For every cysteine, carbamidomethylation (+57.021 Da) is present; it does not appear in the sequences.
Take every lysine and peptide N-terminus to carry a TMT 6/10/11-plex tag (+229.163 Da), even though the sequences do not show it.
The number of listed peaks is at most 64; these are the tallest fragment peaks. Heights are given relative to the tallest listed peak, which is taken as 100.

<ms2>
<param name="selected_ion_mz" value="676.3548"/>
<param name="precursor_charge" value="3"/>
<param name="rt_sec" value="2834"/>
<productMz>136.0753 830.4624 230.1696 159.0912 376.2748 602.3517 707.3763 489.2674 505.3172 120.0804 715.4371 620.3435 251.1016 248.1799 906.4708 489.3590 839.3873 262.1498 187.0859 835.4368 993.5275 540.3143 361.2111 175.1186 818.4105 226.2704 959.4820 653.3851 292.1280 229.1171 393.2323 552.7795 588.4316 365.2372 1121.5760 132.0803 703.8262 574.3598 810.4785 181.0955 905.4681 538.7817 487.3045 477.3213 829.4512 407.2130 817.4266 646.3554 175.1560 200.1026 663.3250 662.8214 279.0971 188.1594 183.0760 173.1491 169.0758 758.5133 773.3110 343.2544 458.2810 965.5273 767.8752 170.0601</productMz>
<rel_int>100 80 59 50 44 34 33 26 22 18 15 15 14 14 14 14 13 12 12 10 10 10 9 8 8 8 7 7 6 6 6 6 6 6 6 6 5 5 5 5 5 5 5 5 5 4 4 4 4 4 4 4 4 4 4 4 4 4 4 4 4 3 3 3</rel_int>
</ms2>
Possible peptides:
* MQLLDYQAQSDEK, probability 99%
Mods: only the fixed ones; Calculated mass: 2026.0447 Da; Explained intensity: 65%; Bonds covered: 12 of 12; Species: Homo sapiens; Observed mass: 2026.043 Da; Order not fixed by the main ion series: none
Peak assignments: 136.0753 (immonium Y) | 830.4624 (b5) | 230.1696 (tag ion) | 376.2748 (y1) | 602.3517 (b3) | 707.3763 (y4) | 489.2674 (b2) | 505.3172 (y2) | 715.4371 (b4) | 620.3435 (y3) | 251.1016 (int DY-CO) | 906.4708 (y6) | 835.4368 (y5) | 993.5275 (b6) | 361.2111 (b1) | 818.4105 (y5-NH3) | 292.1280 (int YQ) | 229.1171 (int LD) | 1121.5760 (b7) | 574.3598 (a3) | 487.3045 (y2-H2O) | 817.4266 (y5-H2O) | 200.1026 (int QA) | 279.0971 (int DY) | 965.5273 (a6)

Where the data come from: Material from Homo sapiens was analysed. The sample: strain: SaOS-2; material: osteosarcoma cells; tmt mix: MST4 overexpression and empty vector control, three replicates each. The peptides come from proteins digested with trypsin. Mass spectrometer Orbitrap Fusion, fragmentation HCD.